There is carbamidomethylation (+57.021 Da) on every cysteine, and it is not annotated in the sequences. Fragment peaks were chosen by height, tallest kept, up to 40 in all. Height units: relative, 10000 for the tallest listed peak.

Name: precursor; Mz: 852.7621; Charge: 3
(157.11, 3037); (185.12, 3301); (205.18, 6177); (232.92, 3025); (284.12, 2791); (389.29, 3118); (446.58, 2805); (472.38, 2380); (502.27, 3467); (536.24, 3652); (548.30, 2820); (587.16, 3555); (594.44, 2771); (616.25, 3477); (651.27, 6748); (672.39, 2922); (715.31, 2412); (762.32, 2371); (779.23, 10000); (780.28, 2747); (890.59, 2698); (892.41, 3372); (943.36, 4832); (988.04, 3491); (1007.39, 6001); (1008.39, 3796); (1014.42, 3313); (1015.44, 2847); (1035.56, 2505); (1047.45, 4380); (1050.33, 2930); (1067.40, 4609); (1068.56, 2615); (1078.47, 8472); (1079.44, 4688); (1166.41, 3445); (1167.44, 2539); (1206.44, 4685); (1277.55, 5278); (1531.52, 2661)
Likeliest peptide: TMLGYLTTDAVIAQADLQDM(ox)LTR
Confidence: firm, 99%
Runners-up: -
Modifications: oxidation on M20
Protein: Arginine biosynthesis bifunctional protein ArgJ (argJ, D6GTX8)
Taxon: Filifactor alocis
Neutral mass: 2555.264 Da
Termini: one end was not made by the enzyme
Assignments:
(157.11, 3037) y1-H2O+; (185.12, 3301) ?; (205.18, 6177) ?; (232.92, 3025) b2+; (284.12, 2791) ?; (389.29, 3118) y3+; (446.58, 2805) y7++; (472.38, 2380) ?; (502.27, 3467) ?; (536.24, 3652) y4+; (548.30, 2820) b5-H2O+; (587.16, 3555) ?; (594.44, 2771) ?; (616.25, 3477) ?; (651.27, 6748) y5+; (672.39, 2922) ?; (715.31, 2412) ?; (762.32, 2371) b7-H2O+; (779.23, 10000) y6+; (780.28, 2747) ?; (890.59, 2698) ?; (892.41, 3372) y7+; (943.36, 4832) ?; (988.04, 3491) ?; (1007.39, 6001) y8+; (1008.39, 3796) y8+ 13C; (1014.42, 3313) ?; (1015.44, 2847) ?; (1035.56, 2505) ?; (1047.45, 4380) ?; (1050.33, 2930) ?; (1067.40, 4609) b10+; (1068.56, 2615) b10+ 13C; (1078.47, 8472) y9+; (1079.44, 4688) y9+ 13C; (1166.41, 3445) b11+; (1167.44, 2539) b11+ 13C; (1206.44, 4685) y10+; (1277.55, 5278) y11+; (1531.52, 2661) ?

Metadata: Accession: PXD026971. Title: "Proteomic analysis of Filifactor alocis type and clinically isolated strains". Sample: Filifactor alocis. Sample details: material: cells; medium: fastidious anaerobe agar; time: 3 days; extract: tryptic digest (PreOmics iST). The digestion used trypsin. Data were collected with HCD fragmentation on Orbitrap Fusion. Low-resolution MS/MS; allow 0.5 m/z on fragment masses.